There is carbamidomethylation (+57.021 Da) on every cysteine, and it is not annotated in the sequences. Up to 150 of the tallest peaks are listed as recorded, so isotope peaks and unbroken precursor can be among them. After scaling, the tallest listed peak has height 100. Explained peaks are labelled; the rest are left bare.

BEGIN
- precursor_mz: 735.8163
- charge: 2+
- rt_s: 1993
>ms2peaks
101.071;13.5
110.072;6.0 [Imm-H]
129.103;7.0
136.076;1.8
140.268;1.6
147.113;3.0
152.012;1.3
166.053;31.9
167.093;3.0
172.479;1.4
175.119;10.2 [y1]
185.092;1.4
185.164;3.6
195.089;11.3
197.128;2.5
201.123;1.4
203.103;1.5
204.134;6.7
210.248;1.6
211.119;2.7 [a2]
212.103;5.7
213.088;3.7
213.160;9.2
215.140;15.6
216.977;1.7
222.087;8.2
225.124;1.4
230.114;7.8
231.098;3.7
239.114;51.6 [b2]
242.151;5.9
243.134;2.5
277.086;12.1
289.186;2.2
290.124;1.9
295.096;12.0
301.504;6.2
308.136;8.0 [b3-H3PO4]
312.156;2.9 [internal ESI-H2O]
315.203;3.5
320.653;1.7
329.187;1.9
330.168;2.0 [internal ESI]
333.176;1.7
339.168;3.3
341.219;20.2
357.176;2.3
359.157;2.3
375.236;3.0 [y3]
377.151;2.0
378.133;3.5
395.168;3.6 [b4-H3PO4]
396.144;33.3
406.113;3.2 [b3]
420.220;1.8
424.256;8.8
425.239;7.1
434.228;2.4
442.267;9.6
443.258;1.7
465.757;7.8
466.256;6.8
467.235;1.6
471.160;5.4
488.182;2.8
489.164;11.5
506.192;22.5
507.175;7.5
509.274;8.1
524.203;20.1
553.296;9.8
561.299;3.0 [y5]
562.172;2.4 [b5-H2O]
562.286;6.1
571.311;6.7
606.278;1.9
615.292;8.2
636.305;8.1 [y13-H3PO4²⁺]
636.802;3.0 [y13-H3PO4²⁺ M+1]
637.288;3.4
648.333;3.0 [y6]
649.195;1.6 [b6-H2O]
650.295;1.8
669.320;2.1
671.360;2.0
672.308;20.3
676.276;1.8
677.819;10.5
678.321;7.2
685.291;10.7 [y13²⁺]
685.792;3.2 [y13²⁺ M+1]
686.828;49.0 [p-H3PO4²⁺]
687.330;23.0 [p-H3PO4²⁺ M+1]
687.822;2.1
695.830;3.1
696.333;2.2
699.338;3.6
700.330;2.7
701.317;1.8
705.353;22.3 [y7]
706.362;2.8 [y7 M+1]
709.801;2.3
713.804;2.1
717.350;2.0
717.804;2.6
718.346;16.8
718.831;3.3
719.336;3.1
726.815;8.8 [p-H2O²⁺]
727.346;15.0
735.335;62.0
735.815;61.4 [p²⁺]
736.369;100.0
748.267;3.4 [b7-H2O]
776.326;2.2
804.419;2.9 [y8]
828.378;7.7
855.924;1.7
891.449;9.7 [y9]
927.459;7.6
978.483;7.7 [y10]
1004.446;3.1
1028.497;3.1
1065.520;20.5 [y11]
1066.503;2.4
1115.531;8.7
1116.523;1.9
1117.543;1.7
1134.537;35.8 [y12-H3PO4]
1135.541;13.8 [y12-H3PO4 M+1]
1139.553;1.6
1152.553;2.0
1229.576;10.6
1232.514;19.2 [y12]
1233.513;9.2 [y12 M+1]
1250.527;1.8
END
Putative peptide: THS[Phospho]SSSVGSGESIR (99%)
Modifications: phosphorylation on S3 | Elemental formula: C54H92N19O27P | Share of listed intensity explained: 36% | Cleavages seen: 11 of 13 | Taxon: Gallus gallus | Neutral mass: 1469.618 Da

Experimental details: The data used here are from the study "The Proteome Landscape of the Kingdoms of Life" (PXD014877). Recorded for this sample: organism: Gallus gallus; fraction: high-pH fraction 7. The digestion used trypsin. Fragmentation: HCD; instrument: Q Exactive.